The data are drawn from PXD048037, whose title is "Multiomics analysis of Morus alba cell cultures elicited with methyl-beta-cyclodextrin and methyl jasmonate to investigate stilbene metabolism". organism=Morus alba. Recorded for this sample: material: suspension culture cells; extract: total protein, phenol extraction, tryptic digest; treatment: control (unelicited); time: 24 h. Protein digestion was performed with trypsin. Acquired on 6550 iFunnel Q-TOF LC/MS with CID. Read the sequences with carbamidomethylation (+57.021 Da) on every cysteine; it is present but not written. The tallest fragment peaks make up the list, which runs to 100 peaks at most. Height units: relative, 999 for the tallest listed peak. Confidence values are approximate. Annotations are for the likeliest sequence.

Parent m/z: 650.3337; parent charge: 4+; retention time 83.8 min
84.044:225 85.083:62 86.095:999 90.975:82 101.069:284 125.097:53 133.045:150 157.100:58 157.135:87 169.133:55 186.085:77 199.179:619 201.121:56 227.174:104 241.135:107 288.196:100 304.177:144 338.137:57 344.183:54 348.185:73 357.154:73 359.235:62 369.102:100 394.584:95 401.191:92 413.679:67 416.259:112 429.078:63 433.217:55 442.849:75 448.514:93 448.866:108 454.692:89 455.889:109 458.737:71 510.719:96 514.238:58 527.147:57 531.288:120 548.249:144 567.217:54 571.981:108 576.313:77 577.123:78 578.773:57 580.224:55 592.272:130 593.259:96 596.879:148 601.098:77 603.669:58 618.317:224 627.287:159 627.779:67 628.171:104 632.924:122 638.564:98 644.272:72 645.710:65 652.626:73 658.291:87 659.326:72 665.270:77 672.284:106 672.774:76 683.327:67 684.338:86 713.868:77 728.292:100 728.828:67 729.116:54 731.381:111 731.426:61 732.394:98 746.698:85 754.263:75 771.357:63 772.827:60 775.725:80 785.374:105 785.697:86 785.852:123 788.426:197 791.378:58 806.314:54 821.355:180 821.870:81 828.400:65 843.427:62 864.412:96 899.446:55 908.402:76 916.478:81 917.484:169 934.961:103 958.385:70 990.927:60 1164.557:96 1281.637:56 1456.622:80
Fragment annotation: y2 at 288.196, y3 at 359.235, y4 at 416.259, y5 at 531.288, y6 at 618.317, y8 at 788.426, y9 at 916.478, y9++ at 458.737, y12++ at 659.326, y22+++ at 791.378, b2 at 227.174, b12 at 1281.637, b14++ at 785.374, y9-NH3 at 899.446, a2 at 199.179, imm E-H2O at 84.044, imm L/I at 86.095, imm Q at 101.069
Best hit: ILPADSEHSAIFQCIQGLSDGALR, highly likely
Elemental formula: C112H180N32O37S
Share of listed intensity explained: 34%
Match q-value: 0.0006
Measured neutral mass: 2597.306 Da
Residues whose order the peaks leave open: P3-F12, Q13-C14, G17-L18, L23-R24